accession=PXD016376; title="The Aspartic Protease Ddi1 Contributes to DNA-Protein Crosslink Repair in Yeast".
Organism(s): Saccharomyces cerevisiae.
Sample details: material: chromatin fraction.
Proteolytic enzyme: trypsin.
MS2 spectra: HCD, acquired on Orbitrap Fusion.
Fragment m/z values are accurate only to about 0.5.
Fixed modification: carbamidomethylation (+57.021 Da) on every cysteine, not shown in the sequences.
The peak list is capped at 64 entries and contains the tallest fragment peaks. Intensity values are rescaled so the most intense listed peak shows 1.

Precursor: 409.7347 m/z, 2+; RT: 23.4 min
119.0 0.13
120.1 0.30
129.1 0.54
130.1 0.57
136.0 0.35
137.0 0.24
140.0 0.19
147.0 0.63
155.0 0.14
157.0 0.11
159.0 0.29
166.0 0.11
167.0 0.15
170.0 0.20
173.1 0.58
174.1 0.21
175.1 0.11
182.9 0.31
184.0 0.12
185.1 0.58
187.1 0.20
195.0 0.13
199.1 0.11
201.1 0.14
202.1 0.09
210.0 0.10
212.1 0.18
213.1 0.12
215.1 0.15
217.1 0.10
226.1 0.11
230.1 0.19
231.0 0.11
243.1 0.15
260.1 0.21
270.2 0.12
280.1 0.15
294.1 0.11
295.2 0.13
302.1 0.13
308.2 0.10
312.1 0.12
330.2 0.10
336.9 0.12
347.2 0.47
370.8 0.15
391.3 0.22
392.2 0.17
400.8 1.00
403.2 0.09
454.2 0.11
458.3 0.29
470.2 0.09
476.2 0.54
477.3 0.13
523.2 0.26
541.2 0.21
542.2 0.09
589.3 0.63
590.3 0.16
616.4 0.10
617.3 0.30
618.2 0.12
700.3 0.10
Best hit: QTIESIK (prob. 55%); QTLESLK (prob. 45%)
The I/L forms fit the peaks equally well.
Assigned peaks, assuming the first: 129.1: y1-H2O+; 130.1: y1-NH3+; 147.0: y1+; 212.1: b2-H2O+; 230.1: b2+; 243.1: y2-NH3+; 260.1: y2+; 295.2: y5++; 330.2: y3-NH3+; 347.2: y3+; 400.8: parent-H2O++; 454.2: b4-H2O+; 476.2: y4+; 477.3: y4+ isotope; 541.2: b5-H2O+; 589.3: y5+; 590.3: y5+ isotope